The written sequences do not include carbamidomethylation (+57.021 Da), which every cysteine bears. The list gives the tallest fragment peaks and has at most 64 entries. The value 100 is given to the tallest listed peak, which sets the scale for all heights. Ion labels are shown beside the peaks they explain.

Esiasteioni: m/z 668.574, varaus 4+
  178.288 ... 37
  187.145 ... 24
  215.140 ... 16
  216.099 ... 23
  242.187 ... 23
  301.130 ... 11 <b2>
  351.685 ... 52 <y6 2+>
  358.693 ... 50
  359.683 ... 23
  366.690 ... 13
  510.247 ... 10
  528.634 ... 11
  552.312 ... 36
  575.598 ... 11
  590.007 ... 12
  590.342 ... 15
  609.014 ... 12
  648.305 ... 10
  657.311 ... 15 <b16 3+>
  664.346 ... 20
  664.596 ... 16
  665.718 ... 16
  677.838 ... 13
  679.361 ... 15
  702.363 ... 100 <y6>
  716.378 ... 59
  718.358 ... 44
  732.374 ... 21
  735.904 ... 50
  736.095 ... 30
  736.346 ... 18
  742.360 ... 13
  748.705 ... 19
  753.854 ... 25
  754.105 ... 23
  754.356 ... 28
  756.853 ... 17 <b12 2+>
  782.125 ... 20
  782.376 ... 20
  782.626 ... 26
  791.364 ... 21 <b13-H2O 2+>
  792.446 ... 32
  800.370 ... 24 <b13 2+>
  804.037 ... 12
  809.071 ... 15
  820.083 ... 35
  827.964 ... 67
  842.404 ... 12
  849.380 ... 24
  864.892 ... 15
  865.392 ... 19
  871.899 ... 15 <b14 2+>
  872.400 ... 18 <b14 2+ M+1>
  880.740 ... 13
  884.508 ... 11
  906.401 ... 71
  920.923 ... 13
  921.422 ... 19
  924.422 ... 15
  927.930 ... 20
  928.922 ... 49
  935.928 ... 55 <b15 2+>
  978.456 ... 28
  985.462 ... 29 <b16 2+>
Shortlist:
1. HYEIVFM[Oxidation]VHPDQSE[Methyl]QVPGMIER 0.15
2. HYEIVFM[Oxidation]VHPDQSEQVPGMIE[Methyl]R 0.10
Measured neutral mass: 2670.267 Da

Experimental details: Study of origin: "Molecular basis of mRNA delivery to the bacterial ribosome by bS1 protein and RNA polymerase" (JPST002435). organism=Escherichia coli. Recorded for this sample: fraction: peptide SEC fraction 7. Digestion: trypsin. The fragmentation method was HCD, and the measurements were made on Orbitrap Fusion Lumos.